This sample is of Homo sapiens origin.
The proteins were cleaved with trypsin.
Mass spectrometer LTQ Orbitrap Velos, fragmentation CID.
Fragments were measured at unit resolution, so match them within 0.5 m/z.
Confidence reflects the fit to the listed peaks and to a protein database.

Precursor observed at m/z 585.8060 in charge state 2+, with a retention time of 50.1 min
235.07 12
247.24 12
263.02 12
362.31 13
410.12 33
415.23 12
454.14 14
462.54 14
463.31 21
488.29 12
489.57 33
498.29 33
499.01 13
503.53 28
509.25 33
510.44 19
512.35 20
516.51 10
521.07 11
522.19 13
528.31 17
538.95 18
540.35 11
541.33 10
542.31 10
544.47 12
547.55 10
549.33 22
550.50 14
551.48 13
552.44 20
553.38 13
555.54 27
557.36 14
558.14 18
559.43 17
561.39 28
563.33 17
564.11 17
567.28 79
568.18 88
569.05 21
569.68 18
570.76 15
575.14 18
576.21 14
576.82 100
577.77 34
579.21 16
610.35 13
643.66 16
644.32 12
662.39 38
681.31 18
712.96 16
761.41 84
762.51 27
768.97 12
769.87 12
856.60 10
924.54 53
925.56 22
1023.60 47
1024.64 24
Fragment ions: 247.24: y2 +VE | 410.12: y3 +Y | 509.25: y4 +V | 610.35: y5 +T | 681.31: y6 +A | 561.39: b5 | 662.39: b6 +T | 761.41: b7 +V | 924.54: b8 +Y | 1023.60: b9 +V | 644.32: b6-H2O | 576.82: precursor-H2O++ | 762.51: b7 13C | 925.56: b8 13C | 1024.64: b9 13C
First choice: VKDFATVYVE
Probability: 99%
Also possible: none found
Chemical formula: C55H83N11O17
Monoisotopic mass: 1169.5968 Da
Share of listed intensity explained: 37%
Bonds covered: 6 of 9
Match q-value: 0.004
Protein: Apolipoprotein A-I (APOA1, P15497)
Location: 34-43
Precursor neutral mass: 1169.597 Da